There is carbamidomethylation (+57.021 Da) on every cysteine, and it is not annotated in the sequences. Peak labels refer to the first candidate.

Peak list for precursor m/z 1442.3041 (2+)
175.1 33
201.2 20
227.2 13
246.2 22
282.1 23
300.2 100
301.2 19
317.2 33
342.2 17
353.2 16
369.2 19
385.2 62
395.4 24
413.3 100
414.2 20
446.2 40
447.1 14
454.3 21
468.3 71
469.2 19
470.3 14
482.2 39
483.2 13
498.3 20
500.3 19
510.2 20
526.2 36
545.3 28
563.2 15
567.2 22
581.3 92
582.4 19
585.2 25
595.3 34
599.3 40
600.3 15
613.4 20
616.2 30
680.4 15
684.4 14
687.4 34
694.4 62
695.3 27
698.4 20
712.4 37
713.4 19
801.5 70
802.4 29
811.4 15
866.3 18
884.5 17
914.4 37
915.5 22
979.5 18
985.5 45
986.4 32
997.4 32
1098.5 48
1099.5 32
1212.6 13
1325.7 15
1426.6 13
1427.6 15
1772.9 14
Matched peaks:
  175.1 y1 +R
  246.2 y2 +A
  317.2 y3 +A
  446.2 y4 +E
  545.3 y5 +V
  616.2 y6 +A
  687.4 y7 +A
  801.5 y8 +N
  914.4 y9 +L
  985.5 y10 +A
  1098.5 y11 +L
  1325.7 y13 +NI
  1772.9 y17
  300.2 b3 +IAD
  413.3 b4 +I
  526.2 b5 +I
  613.4 b6 +S
  712.4 b7 +V
  997.4 b10 +IDG
  599.3 y6-NH3
  282.1 b3-H2O
  595.3 b6-H2O
  694.4 b7-H2O
  979.5 b10-H2O
  385.2 a4
  498.3 a5
  585.2 a6
  684.4 a7
  414.2 b4 M+1
  447.1 y4 M+1
  600.3 y6-NH3 M+1
  695.3 b7-H2O M+1
  713.4 b7 M+1
  802.4 y8 M+1
  915.5 y9 M+1
  986.4 y10 M+1
  1099.5 y11 M+1
Possible sequences:
1) IADIISVIDGIAFQTNILALNAAVEAAR with an M+1 precursor (good, 90%)
Modifications: none
Matched intensity: 67%

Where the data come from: Protease used: trypsin. What were the spectra measured on? Orbitrap Fusion Lumos. Fragments were measured at unit resolution, so match them within 0.5 m/z.